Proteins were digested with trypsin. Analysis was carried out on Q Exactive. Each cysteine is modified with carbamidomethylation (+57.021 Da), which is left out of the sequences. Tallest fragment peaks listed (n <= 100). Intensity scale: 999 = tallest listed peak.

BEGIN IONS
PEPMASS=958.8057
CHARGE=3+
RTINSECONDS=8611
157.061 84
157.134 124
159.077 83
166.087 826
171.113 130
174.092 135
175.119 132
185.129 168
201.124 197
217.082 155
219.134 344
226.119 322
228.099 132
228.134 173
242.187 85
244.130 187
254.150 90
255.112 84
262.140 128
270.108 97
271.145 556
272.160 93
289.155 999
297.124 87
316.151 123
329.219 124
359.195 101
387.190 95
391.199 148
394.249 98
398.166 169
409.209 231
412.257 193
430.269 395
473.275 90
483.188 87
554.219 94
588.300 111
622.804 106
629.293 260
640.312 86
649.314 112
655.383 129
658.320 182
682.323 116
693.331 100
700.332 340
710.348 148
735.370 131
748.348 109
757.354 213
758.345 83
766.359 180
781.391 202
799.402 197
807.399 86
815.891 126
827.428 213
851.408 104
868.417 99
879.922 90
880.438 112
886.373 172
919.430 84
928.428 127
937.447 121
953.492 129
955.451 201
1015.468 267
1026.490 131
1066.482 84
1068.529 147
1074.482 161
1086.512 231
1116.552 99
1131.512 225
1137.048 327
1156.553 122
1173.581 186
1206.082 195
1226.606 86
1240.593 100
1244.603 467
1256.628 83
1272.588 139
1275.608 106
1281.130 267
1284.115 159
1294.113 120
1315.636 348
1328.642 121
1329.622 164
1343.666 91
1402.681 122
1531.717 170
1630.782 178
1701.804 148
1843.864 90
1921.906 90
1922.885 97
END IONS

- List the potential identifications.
  KLSTPQGDCSGLASEVAGYFDKVSSALS (prob. 99%)

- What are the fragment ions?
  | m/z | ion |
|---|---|
| 201.124 | y2-H2O |
| 219.134 | y2 |
| 228.134 | internal VAG |
| 242.187 | b2 |
| 272.160 | y3-H2O |
| 316.151 | internal SEV |
| 329.219 | b3 |
| 359.195 | y4-H2O |
| 387.190 | internal ASEV |
| 391.199 | internal FDK |
| 398.166 | internal PQGD |
| 412.257 | b4-H2O |
| 430.269 | b4 |
| 483.188 | internal GYFD |
| 622.804 | b12²⁺ |
| 649.314 | b13-H2O²⁺ |
| 655.383 | b6 |
| 658.320 | b13²⁺ |
| 693.331 | b14-NH3²⁺ |
| 757.354 | b15-H2O²⁺ |
| 766.359 | b15²⁺ |
| 807.399 | y16-NH3²⁺ |
| 815.891 | b16²⁺ |
| 827.428 | b8 |
| 851.408 | b17²⁺ |
| 879.922 | b18²⁺ |
| 953.492 | y9 |
| 1015.468 | y20-H2O²⁺ |
| 1026.490 | b20-NH3²⁺ |
| 1074.482 | b10 |
| 1116.552 | y10 |
| 1131.512 | b11 |
| 1156.553 | b22²⁺ |
| 1173.581 | y11 |
| 1206.082 | b23²⁺ |
| 1226.606 | b12-H2O |
| 1240.593 | b24-H2O²⁺ |
| 1244.603 | b12 |
| 1284.115 | b25-H2O²⁺ |
| 1315.636 | b13 |
| 1328.642 | b26²⁺ |
| 1343.666 | y13 |
| 1402.681 | b14 |
| 1531.717 | b15 |
| 1630.782 | b16 |
| 1701.804 | b17 |
| 1921.906 | b19 |

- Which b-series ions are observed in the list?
  b2, b3, b4, b6, b8, b10, b11, b12, b13, b14, b15, b16, b17, b18, b19, b22, b23 and b26.

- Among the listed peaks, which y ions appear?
  y2, y9, y10, y11 and y13.